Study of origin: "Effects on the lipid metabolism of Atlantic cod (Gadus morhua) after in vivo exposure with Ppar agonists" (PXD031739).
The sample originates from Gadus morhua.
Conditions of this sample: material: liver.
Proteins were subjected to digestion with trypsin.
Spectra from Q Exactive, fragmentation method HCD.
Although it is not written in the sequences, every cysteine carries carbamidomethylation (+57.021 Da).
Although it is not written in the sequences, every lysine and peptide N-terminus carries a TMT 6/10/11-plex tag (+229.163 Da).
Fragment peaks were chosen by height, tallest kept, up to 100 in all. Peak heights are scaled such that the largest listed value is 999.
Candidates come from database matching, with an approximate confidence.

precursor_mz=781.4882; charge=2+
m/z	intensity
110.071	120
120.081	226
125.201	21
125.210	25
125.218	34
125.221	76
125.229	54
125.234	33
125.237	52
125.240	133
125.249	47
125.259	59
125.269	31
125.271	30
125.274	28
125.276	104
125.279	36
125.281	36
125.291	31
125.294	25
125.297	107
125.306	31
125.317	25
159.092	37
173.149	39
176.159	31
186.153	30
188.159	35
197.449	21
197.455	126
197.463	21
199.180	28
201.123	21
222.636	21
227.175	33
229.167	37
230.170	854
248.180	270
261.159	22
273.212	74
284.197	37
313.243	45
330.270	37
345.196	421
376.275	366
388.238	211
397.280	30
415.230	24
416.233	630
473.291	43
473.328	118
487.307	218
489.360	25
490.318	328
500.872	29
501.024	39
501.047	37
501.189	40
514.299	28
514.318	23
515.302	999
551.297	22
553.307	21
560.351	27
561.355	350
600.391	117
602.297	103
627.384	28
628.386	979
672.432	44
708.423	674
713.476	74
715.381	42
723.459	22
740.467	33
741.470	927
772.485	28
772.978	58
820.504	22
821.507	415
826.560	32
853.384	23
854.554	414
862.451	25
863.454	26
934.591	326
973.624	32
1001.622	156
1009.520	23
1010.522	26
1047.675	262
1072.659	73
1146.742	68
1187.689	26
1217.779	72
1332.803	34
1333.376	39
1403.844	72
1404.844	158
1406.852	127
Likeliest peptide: DAVLLIFANK 99%
Mods: only the fixed ones | Molecular formula: C68[13C]8H126N14[15N]2O18 | Share of listed intensity explained: 74% | Cleavages seen: 9 of 9 | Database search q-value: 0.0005 | Precursor neutral mass: 1560.962 Da | Order not shown by the fragments: none
Fragment matches: immonium F 120.081, LL-CO internal 199.180, LL internal 227.175, cleaved tag 230.170, IF internal 261.159, AVL internal 284.197, b1 345.196, y1 376.275, a2 388.238, AVLL internal 397.280, b2 416.233, y2-NH3 473.291, a3 487.307, y2 490.318, b3 515.302, y3 561.355, a4 600.391, b4 628.386, y4 708.423, a5 713.476, b5-H2O 723.459, b5 741.470, precursor-H2O²⁺ 772.485, precursor-NH3²⁺ 772.978, y5 821.507, a6 826.560, b6 854.554, y6 934.591, a7 973.624, b7 1001.622, y7 1047.675, b8 1072.659, y8 1146.742, y9 1217.779